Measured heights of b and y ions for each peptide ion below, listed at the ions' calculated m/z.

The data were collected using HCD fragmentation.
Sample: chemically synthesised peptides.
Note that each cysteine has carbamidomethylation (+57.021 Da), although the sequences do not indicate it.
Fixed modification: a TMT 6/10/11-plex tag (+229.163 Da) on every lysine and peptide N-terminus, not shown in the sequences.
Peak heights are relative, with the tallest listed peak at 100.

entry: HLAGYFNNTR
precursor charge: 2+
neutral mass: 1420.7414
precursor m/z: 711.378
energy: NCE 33
367.229 = 100 = b1
1055.527 = 89 = y9
942.443 = 79 = y8
480.313 = 52 = b2
871.406 = 39 = y7
551.350 = 34 = b3
175.119 = 30 = y1
771.435 = 18 = b5
608.372 = 14 = b4
918.503 = 12 = b6
1247.637 = 8 = b9
276.167 = 7 = y2
516.777 = 7 = b7²⁺
624.322 = 7 = b9²⁺
651.321 = 7 = y5
1032.546 = 7 = b7
1146.589 = 7 = b8
386.221 = 6 = b5²⁺
573.798 = 6 = b8²⁺
814.384 = 6 = y6
459.755 = 5 = b6²⁺
504.252 = 5 = y4

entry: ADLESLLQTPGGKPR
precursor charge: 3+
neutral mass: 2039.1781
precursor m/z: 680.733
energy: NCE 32
840.525 = 100 = y6
858.477 = 62 = b6
941.573 = 55 = y7
420.766 = 53 = y6²⁺
971.561 = 39 = b7
745.393 = 36 = b5
812.983 = 36 = y13²⁺
416.234 = 30 = b2
658.361 = 22 = b4
691.919 = 19 = y11²⁺
1069.632 = 19 = y8
471.290 = 18 = y7²⁺
535.319 = 16 = y8²⁺
591.861 = 14 = y9²⁺
870.496 = 13 = y14²⁺
1099.620 = 12 = b8
272.172 = 10 = y2
756.441 = 10 = y12²⁺
933.540 = 10 = b14²⁺
301.207 = 9 = b1
743.473 = 9 = y5
885.014 = 9 = b13²⁺
1200.667 = 9 = b9
529.318 = 7 = b3
1182.716 = 7 = y9
648.404 = 6 = y10²⁺
175.119 = 5 = y1
372.240 = 2 = y5²⁺
686.451 = 2 = y4
1295.800 = 2 = y10
1382.832 = 2 = y11
315.218 = 1 = y3²⁺
343.729 = 1 = y4²⁺

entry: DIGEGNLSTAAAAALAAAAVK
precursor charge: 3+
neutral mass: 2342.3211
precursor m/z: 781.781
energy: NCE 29
376.276 = 100 = y1
546.381 = 84 = y3
475.344 = 73 = y2
617.418 = 72 = y4
688.456 = 71 = y5
701.367 = 71 = b5
759.493 = 55 = y6
872.577 = 20 = y7
928.494 = 20 = b7
943.614 = 14 = y8
815.410 = 11 = b6
1015.526 = 11 = b8
1329.685 = 9 = b12
1258.648 = 8 = b11
644.345 = 6 = b4
1116.573 = 6 = b9
1187.611 = 6 = b10
1400.722 = 6 = b13
1471.759 = 6 = b14

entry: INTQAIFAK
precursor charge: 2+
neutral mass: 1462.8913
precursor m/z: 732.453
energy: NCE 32
376.276 = 100 = y1
343.254 = 79 = b1
594.381 = 61 = y3
870.525 = 55 = b6
757.441 = 54 = b5
1121.652 = 42 = y8
778.502 = 39 = y5
686.403 = 37 = b4
447.313 = 34 = y2
457.297 = 33 = b2
707.465 = 30 = y4
1088.630 = 28 = b8
1017.593 = 23 = b7
558.345 = 22 = b3
906.561 = 17 = y6
1007.609 = 17 = y7

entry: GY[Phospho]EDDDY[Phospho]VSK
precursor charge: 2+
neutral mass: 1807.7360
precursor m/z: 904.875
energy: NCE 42
463.308 = 100 = y2
376.276 = 79 = y1
1004.345 = 79 = b6
774.291 = 63 = b4
287.192 = 55 = b1
889.318 = 52 = b5
530.221 = 35 = b2
659.264 = 28 = b3
562.376 = 26 = y3
805.406 = 26 = y4
920.433 = 18 = y5
1035.460 = 13 = y6
1247.374 = 11 = b7
1150.487 = 8 = y7